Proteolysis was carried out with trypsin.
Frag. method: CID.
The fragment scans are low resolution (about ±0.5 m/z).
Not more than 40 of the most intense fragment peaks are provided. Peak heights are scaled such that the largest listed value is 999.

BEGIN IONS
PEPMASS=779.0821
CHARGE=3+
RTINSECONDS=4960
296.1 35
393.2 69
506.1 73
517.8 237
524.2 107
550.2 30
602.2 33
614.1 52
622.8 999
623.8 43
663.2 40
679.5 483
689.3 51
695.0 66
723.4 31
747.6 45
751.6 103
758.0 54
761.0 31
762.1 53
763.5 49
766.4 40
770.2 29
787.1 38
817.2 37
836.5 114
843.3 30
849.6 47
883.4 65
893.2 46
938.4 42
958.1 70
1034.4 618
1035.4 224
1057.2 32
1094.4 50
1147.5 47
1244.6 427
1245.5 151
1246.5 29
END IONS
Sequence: no reliable match
Measured neutral mass: 2334.224 Da